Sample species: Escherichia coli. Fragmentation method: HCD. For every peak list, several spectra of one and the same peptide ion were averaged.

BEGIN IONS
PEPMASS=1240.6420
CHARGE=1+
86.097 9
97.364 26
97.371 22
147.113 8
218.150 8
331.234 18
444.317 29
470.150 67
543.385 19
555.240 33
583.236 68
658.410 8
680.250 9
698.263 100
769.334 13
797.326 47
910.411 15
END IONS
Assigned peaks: 698.263 [b6] | 583.236 [b5] | 470.150 [b4] | 797.326 [b7] | 555.240 [a5] | 444.317 [y4] | 543.385 [y5] | 331.234 [y3] | 910.411 [b8] | 769.334 [a7] | 680.250 [b6-18] | 86.097 [Imm-L/I] | 658.410 [y6] | 218.150 [y2] | 147.113 [y1]
Hits:
  Q[Gln->pyro-Glu]N[Deamidated]DQIDVLLAK (99%)
Mods: cyclisation to pyroglutamate on Q1 and deamidation on N2
Molecular formula: C54H89N13O20
Theoretical neutral mass: 1239.6347 Da
Share of listed intensity explained: 91%
Cleavages seen: 7 of 10
Organism: Escherichia coli
Stretches of unproven order: Q1-Q4